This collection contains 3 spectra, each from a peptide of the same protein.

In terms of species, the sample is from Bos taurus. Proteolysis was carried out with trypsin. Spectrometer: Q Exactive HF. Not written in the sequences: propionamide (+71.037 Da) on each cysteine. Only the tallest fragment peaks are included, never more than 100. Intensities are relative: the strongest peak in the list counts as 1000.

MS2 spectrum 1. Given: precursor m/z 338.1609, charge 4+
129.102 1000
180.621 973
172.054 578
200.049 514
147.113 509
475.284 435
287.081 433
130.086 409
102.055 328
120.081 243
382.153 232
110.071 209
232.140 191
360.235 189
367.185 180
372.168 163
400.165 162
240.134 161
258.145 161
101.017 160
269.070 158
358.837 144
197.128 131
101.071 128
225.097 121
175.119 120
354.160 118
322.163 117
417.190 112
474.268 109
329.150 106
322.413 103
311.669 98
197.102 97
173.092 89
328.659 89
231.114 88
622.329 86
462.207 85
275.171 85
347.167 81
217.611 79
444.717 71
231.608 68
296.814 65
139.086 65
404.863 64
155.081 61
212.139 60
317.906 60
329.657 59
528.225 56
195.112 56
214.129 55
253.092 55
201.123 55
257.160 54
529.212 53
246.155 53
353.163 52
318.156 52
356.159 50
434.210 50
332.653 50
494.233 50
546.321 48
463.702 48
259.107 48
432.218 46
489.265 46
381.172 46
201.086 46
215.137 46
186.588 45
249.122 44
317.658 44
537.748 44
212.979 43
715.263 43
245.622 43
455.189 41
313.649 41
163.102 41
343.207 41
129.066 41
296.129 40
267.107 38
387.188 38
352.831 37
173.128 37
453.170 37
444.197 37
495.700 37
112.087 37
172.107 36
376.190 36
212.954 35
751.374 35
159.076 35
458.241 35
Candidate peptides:
#1 M(ox)KADHEFDGRK (0.99)
Annotation: 102.055 [imm. E]; 110.071 [imm. H]; 112.087 [imm. R-17]; 120.081 [imm. F]; 129.102 [y1-18]; 130.086 [y1-17]; 147.113 [y1]; 172.107 [y3-17^2+]; 180.621 [y3^2+]; 212.139 [b2-64]; 296.814 [y7^3+]; 311.669 [y5^2+]; 322.163 [precursor-64^4+]; 322.413 [precursor-64^4+ M+1]; 343.207 [y3-17]; 358.837 [y9^3+]; 360.235 [y3]; 367.185 [y6-18^2+]; 376.190 [y6^2+]; 444.717 [y7^2+]; 453.170 [int(ADHE)]; 458.241 [y4-17]; 462.207 [b4]; 495.700 [b8^2+]; 537.748 [y9^2+]; 622.329 [y5]; 751.374 [y6]

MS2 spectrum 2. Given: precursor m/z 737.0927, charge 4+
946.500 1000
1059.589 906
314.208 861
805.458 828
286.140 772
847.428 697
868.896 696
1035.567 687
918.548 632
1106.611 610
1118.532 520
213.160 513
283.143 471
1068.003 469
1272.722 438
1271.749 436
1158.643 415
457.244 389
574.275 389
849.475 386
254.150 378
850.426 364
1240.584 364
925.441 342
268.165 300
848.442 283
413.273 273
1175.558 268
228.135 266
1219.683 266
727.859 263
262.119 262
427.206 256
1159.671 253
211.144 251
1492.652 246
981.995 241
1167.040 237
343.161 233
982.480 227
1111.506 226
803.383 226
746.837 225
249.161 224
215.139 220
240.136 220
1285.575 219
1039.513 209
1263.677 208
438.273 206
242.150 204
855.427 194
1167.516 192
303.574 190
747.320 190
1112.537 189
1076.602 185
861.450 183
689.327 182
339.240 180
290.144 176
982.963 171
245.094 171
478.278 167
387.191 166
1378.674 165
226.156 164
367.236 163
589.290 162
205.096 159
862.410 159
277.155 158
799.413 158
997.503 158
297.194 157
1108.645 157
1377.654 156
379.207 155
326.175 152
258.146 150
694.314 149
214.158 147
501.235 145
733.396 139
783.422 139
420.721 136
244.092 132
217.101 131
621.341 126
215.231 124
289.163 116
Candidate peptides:
#1 GDLYFNTGDLLMIDHENFIYFHDR (0.99)
Annotation: 258.146 [a3]; 286.140 [b3]; 290.144 [y2]; 387.191 [int(TGDL)]; 427.206 [y3]; 574.275 [y4]; 689.327 [y10^2+]; 746.837 [y11^2+]; 803.383 [y12^2+]; 850.426 [y6]; 868.896 [y13^2+]; 925.441 [y14^2+]; 981.995 [y15^2+]; 997.503 [y7]; 1039.513 [y16^2+]; 1068.003 [y17^2+]; 1118.532 [y18^2+]; 1167.040 [y19-17^2+]; 1175.558 [y19^2+]; 1240.584 [y9]; 1377.654 [y10]; 1492.652 [y11]

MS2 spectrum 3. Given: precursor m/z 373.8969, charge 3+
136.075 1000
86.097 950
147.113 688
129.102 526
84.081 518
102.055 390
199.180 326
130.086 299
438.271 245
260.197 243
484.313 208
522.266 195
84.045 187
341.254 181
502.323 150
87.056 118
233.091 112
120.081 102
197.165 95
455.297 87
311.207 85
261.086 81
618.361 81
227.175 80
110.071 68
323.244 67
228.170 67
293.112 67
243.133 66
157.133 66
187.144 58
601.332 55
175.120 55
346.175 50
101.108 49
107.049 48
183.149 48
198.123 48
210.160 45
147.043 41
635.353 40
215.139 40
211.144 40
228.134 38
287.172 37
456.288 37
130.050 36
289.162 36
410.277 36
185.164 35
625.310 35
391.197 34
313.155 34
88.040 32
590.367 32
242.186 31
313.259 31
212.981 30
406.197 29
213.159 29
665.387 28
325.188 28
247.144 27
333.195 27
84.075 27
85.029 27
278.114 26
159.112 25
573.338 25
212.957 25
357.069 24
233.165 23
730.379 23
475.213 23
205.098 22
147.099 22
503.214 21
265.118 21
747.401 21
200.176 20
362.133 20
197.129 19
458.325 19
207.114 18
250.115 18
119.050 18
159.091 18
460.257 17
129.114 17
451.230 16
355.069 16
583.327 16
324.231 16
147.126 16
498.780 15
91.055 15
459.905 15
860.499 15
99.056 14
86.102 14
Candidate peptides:
#1 KVINYELIK (0.99)
Annotation: 84.045 [imm. E-18]; 84.081 [imm. K-17]; 86.097 [imm. L/I]; 87.056 [imm. N]; 101.108 [a1]; 102.055 [imm. E]; 129.102 [y1-18]; 130.086 [y1-17]; 136.075 [imm. Y]; 147.113 [y1]; 185.164 [int(VI-28)]; 187.144 [y3^2+]; 199.180 [int(LI-28)]; 200.176 [a2]; 210.160 [b2-18]; 211.144 [b2-17]; 213.159 [int(VI)]; 215.139 [int(EL-28)]; 227.175 [int(LI)]; 228.134 [int(IN)]; 228.170 [b2]; 242.186 [y2-18]; 243.133 [int(EL)]; 260.197 [y2]; 265.118 [int(YE-28)]; 278.114 [int(NY)]; 293.112 [int(YE)]; 313.259 [a3]; 323.244 [b3-18]; 324.231 [b3-17]; 333.195 [y5^2+]; 341.254 [b3]; 391.197 [int(INY)]; 406.197 [int(YEL)]; 438.271 [b4-17]; 455.297 [b4]; 484.313 [y4-18]; 502.323 [y4]; 590.367 [a5]; 601.332 [b5-17]; 618.361 [b5]; 665.387 [y5]; 730.379 [b6-17]; 747.401 [b6]

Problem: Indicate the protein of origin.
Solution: long-chain-fatty-acid--CoA ligase (SLC27A2, F1MQP2).

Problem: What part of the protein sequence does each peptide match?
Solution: KVINYELIK (337-345), GDLYFNTGDLLMIDHENFIYFHDR (404-427), MKADHEFDGRK (478-488).

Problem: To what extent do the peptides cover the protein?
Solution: The coverage comes to 44 of 567 residues, or 8%.